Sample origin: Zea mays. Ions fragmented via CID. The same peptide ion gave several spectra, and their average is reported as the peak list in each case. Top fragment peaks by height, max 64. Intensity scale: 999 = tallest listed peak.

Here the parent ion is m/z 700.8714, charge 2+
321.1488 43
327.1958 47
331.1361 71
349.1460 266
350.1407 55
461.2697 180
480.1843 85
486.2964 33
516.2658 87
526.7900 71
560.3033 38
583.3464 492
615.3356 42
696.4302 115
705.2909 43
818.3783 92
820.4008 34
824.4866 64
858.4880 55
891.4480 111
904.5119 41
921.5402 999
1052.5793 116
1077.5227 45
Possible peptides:
* NSFMPQLPPLTR | 99%
Calculated monoisotopic mass: 1399.7282 Da
Bonds covered: 6 of 11
Stretches of unproven order: N1-F3, P9-R12
Ions assigned: 321.1488 is a3, 331.1361 is b3-H2O, 349.1460 is b3, 461.2697 is y8²⁺, 480.1843 is b4, 486.2964 is y4, 526.7900 is y9²⁺, 583.3464 is y5, 696.4302 is y6, 705.2909 is b6, 818.3783 is b7, 824.4866 is y7, 904.5119 is y8-NH3, 921.5402 is y8, 1052.5793 is y9